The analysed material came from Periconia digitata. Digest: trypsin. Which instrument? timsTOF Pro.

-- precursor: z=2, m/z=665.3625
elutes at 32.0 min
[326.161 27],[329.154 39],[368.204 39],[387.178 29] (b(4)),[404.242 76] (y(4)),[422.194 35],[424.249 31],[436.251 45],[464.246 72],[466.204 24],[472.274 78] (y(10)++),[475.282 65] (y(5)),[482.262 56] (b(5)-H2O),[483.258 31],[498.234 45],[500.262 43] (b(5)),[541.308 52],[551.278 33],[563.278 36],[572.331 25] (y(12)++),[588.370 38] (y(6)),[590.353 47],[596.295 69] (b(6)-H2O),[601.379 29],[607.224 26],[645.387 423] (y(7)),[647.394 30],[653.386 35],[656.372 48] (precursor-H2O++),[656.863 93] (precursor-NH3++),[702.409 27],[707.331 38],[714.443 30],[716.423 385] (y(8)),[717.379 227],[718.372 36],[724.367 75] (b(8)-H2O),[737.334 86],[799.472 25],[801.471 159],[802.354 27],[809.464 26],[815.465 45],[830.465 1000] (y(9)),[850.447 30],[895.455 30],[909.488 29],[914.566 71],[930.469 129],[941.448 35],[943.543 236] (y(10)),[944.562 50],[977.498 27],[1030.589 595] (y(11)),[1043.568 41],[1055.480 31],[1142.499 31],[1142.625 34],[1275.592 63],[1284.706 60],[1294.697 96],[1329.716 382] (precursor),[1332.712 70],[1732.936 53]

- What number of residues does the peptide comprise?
  Length: 14 residues.

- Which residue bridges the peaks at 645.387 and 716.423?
  The residue mass of alanine (A) is 71.037, which matches the gap of 71.036.

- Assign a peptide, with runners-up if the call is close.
  EGISINAGLASLGK - 99%

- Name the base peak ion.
  The m/z 830.465 peak is y(9), meaning the last 9 residues (NAGLASLGK), charge 1+.

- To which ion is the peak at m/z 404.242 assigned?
  That's y(4) at m/z 404.242, in other words the last 4 residues (SLGK), charge 1+.

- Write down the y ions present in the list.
  y4, y5, y6, y7, y8, y9, y10, y11 and y12.

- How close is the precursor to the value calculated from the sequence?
  Taking 665.3723 as the calculated m/z, the error equals -14.7 ppm.